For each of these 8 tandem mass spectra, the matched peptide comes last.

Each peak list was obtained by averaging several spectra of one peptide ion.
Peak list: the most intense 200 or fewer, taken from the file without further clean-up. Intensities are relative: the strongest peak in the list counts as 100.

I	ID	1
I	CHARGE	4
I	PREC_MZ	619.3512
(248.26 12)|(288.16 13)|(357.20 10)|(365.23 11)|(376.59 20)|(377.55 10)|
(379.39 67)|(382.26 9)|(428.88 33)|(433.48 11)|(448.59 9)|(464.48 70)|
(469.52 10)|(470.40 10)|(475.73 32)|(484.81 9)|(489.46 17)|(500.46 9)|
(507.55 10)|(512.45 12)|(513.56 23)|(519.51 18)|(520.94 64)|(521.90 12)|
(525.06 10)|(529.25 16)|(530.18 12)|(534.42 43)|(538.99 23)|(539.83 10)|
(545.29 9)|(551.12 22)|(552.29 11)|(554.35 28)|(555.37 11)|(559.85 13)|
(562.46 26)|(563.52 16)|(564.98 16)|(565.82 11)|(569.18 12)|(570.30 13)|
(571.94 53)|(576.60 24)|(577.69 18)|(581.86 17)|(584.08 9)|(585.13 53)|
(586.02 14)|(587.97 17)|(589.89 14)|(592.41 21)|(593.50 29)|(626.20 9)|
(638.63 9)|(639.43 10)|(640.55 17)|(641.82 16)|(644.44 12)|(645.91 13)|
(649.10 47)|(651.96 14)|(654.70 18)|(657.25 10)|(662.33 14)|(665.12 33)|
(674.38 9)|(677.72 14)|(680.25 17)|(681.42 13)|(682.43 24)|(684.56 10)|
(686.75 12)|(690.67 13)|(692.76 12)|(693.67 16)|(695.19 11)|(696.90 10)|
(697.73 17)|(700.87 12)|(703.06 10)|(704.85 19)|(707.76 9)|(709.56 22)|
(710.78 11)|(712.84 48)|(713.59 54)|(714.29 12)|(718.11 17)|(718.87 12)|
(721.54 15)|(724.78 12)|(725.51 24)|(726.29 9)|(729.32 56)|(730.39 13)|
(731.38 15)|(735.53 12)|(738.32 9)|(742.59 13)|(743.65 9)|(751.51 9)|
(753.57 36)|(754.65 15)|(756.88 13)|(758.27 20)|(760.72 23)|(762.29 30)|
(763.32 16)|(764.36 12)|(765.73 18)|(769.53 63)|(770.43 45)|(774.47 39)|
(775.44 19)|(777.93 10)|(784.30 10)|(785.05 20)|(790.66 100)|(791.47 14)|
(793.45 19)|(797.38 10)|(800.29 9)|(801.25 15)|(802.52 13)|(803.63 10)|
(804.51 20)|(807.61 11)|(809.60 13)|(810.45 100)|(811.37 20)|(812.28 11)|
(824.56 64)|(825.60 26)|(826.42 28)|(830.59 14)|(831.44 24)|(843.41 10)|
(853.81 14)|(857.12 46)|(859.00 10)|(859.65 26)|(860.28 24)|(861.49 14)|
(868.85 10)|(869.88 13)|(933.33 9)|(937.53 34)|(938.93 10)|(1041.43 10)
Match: [TMT6plex]-FAATHVALQQQLIAAQHELR
ID confidence: 0.99
Calculated monoisotopic mass: 2473.3757 Da; Share of listed intensity explained: 29%; Backbone bonds with an ion: 13 of 19
Fragment annotation: 810.45 y14++; 464.48 b7++; 379.39 b5++; 520.94 b8++; 824.56 y7+; 769.53 b12++; 585.13 b9++; 712.84 b11++; 649.10 b10++; 774.47 y13++; 753.57 y6+; 937.53 y8+; 428.88 b6++; 554.35 y4+; 825.60 y7+ 13C; 859.65 y15++; 682.43 y5+; 718.11 y12++; 754.65 y6+ 13C; 288.16 y2+; 555.37 y4+ 13C

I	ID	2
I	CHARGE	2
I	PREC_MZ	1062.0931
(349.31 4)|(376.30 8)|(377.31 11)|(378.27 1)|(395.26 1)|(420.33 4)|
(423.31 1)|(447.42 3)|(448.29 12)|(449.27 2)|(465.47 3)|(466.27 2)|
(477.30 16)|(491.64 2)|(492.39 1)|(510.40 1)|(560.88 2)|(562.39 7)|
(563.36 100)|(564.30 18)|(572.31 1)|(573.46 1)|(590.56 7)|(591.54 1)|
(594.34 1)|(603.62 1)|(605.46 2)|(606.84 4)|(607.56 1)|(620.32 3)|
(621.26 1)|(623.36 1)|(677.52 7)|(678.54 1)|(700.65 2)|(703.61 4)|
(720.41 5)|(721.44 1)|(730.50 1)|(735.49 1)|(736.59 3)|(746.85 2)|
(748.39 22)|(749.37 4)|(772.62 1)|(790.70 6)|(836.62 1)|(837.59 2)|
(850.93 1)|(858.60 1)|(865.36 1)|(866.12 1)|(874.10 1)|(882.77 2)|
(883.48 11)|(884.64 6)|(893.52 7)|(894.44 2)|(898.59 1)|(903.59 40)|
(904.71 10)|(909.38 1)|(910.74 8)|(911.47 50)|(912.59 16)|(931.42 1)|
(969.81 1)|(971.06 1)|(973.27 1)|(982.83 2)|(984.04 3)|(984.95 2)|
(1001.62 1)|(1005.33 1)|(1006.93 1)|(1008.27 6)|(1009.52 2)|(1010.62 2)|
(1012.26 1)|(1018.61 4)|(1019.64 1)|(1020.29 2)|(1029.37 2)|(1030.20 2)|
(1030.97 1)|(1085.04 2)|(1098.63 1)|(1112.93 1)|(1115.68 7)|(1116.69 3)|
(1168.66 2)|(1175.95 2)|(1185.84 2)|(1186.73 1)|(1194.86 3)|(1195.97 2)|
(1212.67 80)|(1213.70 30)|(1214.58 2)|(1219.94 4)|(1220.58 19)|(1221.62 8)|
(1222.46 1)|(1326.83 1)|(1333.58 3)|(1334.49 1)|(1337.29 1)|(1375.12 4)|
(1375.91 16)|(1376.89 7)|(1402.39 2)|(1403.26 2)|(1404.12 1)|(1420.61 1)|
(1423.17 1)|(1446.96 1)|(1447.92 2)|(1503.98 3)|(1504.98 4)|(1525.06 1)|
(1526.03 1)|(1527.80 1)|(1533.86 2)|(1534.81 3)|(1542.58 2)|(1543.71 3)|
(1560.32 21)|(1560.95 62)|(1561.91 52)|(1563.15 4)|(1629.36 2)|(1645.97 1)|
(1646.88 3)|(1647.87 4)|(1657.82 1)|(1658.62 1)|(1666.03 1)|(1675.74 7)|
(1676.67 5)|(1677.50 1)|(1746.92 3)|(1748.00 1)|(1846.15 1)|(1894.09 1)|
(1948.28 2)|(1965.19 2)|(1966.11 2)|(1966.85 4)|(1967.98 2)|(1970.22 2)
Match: [TMT6plex]-FAN[Deamidated]GGAYPPDLSLITK[TMT6plex]
ID confidence: 0.99
Calculated monoisotopic mass: 2122.1716 Da; Share of listed intensity explained: 74%; Backbone bonds with an ion: 14 of 15
Fragment annotation: 563.36 b3+; 1212.67 y9+; 1560.95 y13+; 1561.91 y13+ 13C; 911.47 b7+; 903.59 y6+; 1213.70 y9+ 13C; 748.39 b6+; 1220.58 b10+; 564.30 b3+ 13C; 1375.91 y10+; 912.59 b7+ 13C; 477.30 y2+; 448.29 b2+; 377.31 b1+; 883.48 a7+; 904.71 y6+ 13C; 1221.62 b10+ 13C; 376.30 y1+; 590.56 y3+; 893.52 b7-H2O+; 1115.68 y8+; 1376.89 y10+ 13C; 720.41 a6+; 749.37 b6+ 13C; 420.33 a2+; 703.61 y4+; 606.84 y9++; 1018.61 y7+; 349.31 a1+; 1503.98 y12+; 1746.92 y15+; 1646.88 b14+; 1116.69 y8+ 13C; 1194.86 y9-H2O+; 1333.58 b11+; 1534.81 b13+ 13C; 620.32 b4+; 1533.86 b13+; 449.27 b2+ 13C; 1195.97 y9-H2O+ 13C; 1019.64 y7+ 13C; 591.54 y3+ 13C; 1334.49 b11+ 13C; 621.26 b4+ 13C; 378.27 b1+ 13C

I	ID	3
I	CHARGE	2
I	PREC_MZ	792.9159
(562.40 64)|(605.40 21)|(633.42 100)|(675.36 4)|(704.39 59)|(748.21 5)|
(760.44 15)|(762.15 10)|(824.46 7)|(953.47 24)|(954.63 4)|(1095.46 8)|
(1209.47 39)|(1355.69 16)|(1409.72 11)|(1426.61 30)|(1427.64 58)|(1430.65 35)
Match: [TMT6plex]-GWC[Carbamidomethyl]AFTAGEK[TMT6plex]
ID confidence: 0.90
Calculated monoisotopic mass: 1583.8172 Da; Share of listed intensity explained: 57%; Backbone bonds with an ion: 4 of 9
Fragment annotation: 633.42 y4+; 562.40 y3+; 704.39 b4+; 1209.47 b9+; 605.40 a3+; 1095.46 y8-NH3+

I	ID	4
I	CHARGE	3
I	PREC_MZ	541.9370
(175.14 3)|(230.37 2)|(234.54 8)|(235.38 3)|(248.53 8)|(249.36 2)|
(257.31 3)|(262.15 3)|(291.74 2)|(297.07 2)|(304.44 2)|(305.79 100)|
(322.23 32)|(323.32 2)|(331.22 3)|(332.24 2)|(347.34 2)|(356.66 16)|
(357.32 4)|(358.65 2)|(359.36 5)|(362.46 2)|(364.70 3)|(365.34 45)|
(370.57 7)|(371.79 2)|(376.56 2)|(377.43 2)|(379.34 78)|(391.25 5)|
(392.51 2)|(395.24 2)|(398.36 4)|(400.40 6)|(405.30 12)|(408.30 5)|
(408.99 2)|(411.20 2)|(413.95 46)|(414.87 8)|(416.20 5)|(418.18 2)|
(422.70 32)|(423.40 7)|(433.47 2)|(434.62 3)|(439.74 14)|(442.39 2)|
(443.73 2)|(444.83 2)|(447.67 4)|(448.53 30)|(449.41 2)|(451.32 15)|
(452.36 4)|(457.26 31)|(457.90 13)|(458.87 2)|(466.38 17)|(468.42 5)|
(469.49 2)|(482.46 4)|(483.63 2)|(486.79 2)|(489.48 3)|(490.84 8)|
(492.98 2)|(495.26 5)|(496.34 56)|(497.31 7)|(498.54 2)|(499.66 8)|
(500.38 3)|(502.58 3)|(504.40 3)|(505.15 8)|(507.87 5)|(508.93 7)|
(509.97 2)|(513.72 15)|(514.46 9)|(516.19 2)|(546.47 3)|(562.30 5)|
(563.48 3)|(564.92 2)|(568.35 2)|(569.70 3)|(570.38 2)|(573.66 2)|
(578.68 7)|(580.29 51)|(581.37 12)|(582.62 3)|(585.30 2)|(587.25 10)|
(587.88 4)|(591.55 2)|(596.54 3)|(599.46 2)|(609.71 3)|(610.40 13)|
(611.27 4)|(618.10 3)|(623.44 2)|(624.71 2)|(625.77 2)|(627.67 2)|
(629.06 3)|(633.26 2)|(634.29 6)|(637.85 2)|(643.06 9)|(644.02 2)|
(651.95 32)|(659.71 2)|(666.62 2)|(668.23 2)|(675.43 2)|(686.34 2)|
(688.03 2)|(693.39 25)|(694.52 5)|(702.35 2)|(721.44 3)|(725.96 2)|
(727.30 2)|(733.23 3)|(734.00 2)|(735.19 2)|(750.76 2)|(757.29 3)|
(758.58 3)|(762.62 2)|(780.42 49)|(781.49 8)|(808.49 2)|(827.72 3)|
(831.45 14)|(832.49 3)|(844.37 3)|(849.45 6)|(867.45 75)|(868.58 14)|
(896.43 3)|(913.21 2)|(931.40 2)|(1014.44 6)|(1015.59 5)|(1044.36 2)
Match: [TMT6plex]-EHNFSSIEEFR
ID confidence: 0.99
Calculated monoisotopic mass: 1622.7892 Da; Share of listed intensity explained: 61%; Backbone bonds with an ion: 9 of 10
Fragment annotation: 305.79 b3++; 379.34 b4++; 867.45 y7+; 496.34 b2+; 580.29 y4+; 780.42 y6+; 413.95 b5-H2O++; 651.95 b9++; 322.23 y2+; 422.70 b5++; 457.26 b6-H2O++; 693.39 y5+; 466.38 b6++; 513.72 b7-H2O++; 451.32 y3+; 868.58 y7+ 13C; 610.40 b3+; 581.37 y4+ 13C; 587.25 b8++; 643.06 b9-H2O++; 781.49 y6+ 13C; 497.31 b2+ 13C; 1014.44 y8+; 694.52 y5+ 13C; 562.30 y4-H2O+; 452.36 y3+ 13C; 611.27 b3+ 13C; 331.22 a1+; 844.37 b5+; 175.14 y1+; 931.40 b6+

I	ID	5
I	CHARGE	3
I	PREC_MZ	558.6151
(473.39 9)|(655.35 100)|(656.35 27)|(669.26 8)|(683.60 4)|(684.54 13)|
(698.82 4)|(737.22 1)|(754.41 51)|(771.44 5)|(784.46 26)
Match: [TMT6plex]-YIYGGHVADYMR
ID confidence: 0.90
Calculated monoisotopic mass: 1672.8235 Da; Share of listed intensity explained: 75%; Backbone bonds with an ion: 3 of 11
Fragment annotation: 655.35 y5+; 754.41 y6+; 656.35 y5+ 13C; 669.26 b3+

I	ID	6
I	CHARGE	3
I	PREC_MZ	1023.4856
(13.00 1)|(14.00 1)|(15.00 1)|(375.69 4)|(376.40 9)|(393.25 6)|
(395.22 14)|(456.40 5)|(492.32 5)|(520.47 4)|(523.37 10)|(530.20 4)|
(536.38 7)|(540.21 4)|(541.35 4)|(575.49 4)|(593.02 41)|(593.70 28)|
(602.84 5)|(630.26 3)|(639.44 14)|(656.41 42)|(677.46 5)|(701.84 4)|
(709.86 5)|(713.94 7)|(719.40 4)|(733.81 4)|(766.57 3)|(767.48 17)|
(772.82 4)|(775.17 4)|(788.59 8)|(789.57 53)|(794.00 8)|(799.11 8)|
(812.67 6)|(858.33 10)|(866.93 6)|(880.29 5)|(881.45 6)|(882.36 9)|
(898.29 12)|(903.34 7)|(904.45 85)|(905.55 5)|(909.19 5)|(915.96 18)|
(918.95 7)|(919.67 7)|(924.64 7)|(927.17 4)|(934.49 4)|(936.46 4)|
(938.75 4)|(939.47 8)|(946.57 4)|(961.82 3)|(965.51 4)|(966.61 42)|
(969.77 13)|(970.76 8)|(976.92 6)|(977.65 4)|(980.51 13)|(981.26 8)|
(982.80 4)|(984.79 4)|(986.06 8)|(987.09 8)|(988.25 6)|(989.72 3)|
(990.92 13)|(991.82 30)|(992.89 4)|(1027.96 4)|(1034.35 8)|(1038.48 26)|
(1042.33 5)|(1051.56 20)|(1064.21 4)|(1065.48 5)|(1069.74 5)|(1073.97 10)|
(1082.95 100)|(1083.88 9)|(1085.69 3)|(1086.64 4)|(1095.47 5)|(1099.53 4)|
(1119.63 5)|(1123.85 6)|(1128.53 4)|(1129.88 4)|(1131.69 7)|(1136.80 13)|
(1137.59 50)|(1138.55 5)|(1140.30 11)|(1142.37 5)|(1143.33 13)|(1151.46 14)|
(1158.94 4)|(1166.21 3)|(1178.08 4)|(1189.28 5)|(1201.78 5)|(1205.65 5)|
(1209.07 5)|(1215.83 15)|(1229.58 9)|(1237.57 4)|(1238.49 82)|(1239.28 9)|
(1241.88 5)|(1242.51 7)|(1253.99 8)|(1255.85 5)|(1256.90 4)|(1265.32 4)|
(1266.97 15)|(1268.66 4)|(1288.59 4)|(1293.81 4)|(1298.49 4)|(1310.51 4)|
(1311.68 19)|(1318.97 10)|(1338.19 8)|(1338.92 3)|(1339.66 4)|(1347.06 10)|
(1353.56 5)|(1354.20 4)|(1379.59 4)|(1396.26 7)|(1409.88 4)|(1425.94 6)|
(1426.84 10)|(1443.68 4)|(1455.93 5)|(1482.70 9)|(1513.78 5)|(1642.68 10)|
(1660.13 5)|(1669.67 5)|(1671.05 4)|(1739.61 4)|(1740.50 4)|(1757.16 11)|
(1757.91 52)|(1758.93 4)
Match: [TMT6plex]-YFVQN[Deamidated]GVVTDEC[Carbamidomethyl]DPYFDPVGC[Carbamidomethyl]K[TMT6plex]
ID confidence: 0.99
Calculated monoisotopic mass: 3067.4349 Da; Share of listed intensity explained: 58%; Backbone bonds with an ion: 19 of 21
Fragment annotation: 1082.95 b16++; 904.45 y6+; 1238.49 b19++ or b9+; 789.57 y5+; 1757.91 b13+; 1137.59 b8+; 656.41 y9++; 966.61 y14++; 593.02 y3+; 1038.48 b7+; 1051.56 y7+; 1311.68 y9+; 915.96 y13++; 767.48 b4+; 1215.83 y19++; 1266.97 b20++; 1151.46 y18++; 639.44 b3+; 395.22 y5++; 1140.30 b17++; 1642.68 b12+; 1426.84 y10+; 1347.06 b21++; 1073.97 b16-H2O++; 858.33 y12++; 882.36 b5+; 1482.70 b11+; 1229.58 b19-H2O++; 376.40 y1+; 794.00 y11++; 939.47 b6+; 536.38 y2+; 393.25 b1+; 1065.48 y16++; 1353.56 b10+; 905.55 y6+ 13C; 1119.63 b8-H2O+; 1138.55 b8+ 13C; 540.21 b2+; 1265.32 y20++; 1758.93 b13+ 13C

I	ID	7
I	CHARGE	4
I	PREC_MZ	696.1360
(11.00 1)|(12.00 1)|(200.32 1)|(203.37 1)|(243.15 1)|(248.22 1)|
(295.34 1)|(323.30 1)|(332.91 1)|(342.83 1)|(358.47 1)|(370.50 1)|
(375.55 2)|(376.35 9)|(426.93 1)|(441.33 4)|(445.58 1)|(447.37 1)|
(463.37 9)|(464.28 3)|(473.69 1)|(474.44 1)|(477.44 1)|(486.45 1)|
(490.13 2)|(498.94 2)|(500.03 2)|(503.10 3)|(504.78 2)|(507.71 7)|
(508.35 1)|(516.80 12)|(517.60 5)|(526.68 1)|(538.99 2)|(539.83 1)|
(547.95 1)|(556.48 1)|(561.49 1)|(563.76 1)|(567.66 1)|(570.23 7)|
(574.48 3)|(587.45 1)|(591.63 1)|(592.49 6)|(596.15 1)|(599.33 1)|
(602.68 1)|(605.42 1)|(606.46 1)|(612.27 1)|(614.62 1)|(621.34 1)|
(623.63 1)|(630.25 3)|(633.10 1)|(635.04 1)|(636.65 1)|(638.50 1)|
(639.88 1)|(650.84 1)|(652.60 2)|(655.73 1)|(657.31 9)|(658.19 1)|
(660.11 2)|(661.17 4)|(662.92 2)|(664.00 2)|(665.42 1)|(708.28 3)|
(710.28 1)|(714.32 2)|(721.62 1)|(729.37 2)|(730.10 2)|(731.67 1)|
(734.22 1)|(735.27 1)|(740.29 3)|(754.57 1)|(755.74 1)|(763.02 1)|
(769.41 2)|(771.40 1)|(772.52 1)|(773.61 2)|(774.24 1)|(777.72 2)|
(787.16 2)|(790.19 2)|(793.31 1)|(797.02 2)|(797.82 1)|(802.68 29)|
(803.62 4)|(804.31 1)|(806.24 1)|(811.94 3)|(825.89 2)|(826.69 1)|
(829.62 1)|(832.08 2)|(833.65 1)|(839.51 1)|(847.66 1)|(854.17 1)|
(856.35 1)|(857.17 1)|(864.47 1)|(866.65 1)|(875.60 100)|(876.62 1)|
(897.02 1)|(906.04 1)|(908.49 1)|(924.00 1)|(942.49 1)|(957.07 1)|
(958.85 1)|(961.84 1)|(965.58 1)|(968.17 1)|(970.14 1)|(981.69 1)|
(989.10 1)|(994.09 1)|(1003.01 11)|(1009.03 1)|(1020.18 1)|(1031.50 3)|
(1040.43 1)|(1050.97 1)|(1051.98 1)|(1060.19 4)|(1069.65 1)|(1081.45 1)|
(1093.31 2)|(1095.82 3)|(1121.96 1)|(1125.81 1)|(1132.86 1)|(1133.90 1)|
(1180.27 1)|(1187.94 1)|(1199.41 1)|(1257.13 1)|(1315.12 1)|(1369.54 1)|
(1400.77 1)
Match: [TMT6plex]-IC[Carbamidomethyl]DGILALLDSHLVPSAGGAESK[TMT6plex]
ID confidence: 0.99
Calculated monoisotopic mass: 2780.5148 Da; Share of listed intensity explained: 47%; Backbone bonds with an ion: 10 of 22
Fragment annotation: 875.60 b14++; 516.80 y9++; 1003.01 b17++; 657.31 b4-H2O+; 463.37 y2+; 376.35 y1+; 592.49 y3+; 1060.19 b19++; 1031.50 b18++; 464.28 y2+ 13C; 1095.82 b20++; 574.48 y3-H2O+; 503.10 b2+; 825.89 b13++; 769.41 b12++; 658.19 b4-H2O+ 13C

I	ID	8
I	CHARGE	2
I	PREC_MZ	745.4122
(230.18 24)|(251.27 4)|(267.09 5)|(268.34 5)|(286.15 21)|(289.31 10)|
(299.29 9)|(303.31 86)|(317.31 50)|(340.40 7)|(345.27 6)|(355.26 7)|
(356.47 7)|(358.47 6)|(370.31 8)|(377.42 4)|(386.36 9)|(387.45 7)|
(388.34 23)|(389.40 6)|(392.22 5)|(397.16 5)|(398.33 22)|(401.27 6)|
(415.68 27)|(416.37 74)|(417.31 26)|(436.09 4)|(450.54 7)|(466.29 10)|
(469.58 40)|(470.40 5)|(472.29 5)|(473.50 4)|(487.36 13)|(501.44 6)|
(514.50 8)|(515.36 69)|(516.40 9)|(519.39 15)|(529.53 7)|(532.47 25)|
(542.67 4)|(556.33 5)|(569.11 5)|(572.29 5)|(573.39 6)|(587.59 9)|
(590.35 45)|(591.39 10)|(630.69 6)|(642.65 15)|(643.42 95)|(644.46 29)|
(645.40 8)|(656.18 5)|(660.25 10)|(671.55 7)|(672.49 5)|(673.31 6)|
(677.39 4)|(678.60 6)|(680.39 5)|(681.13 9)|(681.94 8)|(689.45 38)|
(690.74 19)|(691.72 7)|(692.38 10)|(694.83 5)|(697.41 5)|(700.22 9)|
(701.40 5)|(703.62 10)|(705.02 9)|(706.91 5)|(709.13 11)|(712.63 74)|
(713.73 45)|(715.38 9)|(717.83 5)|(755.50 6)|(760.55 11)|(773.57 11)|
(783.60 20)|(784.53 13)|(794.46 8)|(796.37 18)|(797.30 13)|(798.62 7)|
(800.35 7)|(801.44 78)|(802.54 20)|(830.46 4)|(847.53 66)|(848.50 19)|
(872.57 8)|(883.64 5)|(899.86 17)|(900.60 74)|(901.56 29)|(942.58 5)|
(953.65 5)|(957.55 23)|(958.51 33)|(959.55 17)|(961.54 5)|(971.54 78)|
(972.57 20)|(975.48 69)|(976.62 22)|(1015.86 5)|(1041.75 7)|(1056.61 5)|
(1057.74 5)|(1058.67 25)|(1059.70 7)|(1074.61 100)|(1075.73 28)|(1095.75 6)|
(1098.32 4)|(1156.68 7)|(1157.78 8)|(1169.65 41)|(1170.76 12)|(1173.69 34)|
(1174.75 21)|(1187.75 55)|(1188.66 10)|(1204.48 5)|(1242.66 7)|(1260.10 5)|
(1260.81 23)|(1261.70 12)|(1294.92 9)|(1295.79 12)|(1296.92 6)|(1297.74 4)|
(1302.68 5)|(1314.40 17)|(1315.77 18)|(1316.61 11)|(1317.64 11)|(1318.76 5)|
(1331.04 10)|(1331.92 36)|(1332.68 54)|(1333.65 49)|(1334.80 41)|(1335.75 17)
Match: [TMT6plex]-SVVQSAVASEQR
ID confidence: 0.99
Calculated monoisotopic mass: 1488.8099 Da; Share of listed intensity explained: 58%; Backbone bonds with an ion: 11 of 11
Fragment annotation: 1074.61 y10+; 643.42 b4+; 303.31 y2+; 801.44 b6+; 971.54 b8+; 416.37 b2+; 900.60 b7+; 975.48 y9+; 515.36 b3+; 847.53 y8+; 1187.75 b10+; 317.31 b1+; 590.35 y5+; 1169.65 b10-H2O+; 689.45 y6+; 1173.69 y11+; 901.56 b7+ 13C; 644.46 b4+ 13C; 1075.73 y10+ 13C; 417.31 b2+ 13C; 1058.67 b9+; 388.34 a2+; 957.55 y9-H2O+; 976.62 y9+ 13C; 398.33 b2-H2O+; 1174.75 y11+ 13C; 783.60 b6-H2O+; 972.57 b8+ 13C; 802.54 b6+ 13C; 848.50 y8+ 13C; 1315.77 b11+; 519.39 y4+; 487.36 a3+; 1170.76 b10-H2O+ 13C; 1316.61 b11+ 13C; 773.57 a6+; 760.55 y7+; 289.31 a1+; 591.39 y5+ 13C; 1188.66 b10+ 13C; 587.59 y11++; 516.40 b3+ 13C; 872.57 a7+; 1156.68 y11-NH3+; 1059.70 b9+ 13C; 345.27 y6++; 573.39 y5-NH3+; 572.29 y5-H2O+; 953.65 b8-H2O+; 1056.61 y10-H2O+; 883.64 b7-NH3+; 830.46 y8-NH3+

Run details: Sample: Zea mays. Note that fragmentation was by CID. Fragment tolerance: 0.5 m/z.